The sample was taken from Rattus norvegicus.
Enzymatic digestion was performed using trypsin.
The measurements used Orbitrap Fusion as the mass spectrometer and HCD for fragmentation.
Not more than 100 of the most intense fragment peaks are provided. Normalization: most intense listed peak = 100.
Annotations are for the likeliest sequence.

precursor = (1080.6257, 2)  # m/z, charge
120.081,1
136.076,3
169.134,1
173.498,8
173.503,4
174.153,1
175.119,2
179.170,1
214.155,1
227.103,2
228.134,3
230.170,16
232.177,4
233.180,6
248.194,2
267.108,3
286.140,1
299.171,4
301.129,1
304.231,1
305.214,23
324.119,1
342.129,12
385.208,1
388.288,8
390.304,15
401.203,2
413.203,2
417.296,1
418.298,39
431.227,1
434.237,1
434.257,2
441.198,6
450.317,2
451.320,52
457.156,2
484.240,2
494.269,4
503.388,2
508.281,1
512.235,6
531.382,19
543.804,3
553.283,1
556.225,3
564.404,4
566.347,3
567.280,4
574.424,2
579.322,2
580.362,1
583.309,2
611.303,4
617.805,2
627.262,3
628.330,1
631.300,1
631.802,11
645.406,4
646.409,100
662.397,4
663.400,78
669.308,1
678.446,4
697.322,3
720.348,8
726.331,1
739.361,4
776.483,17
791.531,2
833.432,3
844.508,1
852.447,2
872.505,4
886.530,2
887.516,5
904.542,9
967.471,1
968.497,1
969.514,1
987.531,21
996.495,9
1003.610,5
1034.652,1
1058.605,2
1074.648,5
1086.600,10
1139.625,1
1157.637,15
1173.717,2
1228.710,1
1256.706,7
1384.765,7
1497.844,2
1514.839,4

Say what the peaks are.
227.103 = int PE, 228.134 = int VQ, 286.140 = int DVA, 299.171 = int AVQ, 305.214 = whole tag, 324.119 = int DPE-H2O, 342.129 = int DPE, 385.208 = int DVAV, 390.304 = a1, 418.298 = b1, 441.198 = int PEDV, 451.320 = y1, 457.156 = int DPED, 503.388 = a2, 512.235 = int PEDVA, 531.382 = b2, 566.347 = y2, 611.303 = int PEDVAV, 646.409 = b3, 663.400 = y3, 776.483 = y4, 844.508 = a5, 872.505 = b5, 886.530 = y5-H2O, 887.516 = y5-NH3, 904.542 = y5, 969.514 = b6-H2O, 987.531 = b6, 1003.610 = y6, 1058.605 = a7, 1074.648 = y7, 1086.600 = b7, 1139.625 = b8-H2O, 1157.637 = b8, 1173.717 = y8, 1228.710 = a9, 1256.706 = b9, 1384.765 = b10, 1497.844 = b11, 1514.839 = y11

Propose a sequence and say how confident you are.
(+304.21)-LLDPEDVAVQLPDK(+304.21)
Confidence: 99%
Not ruled out: none close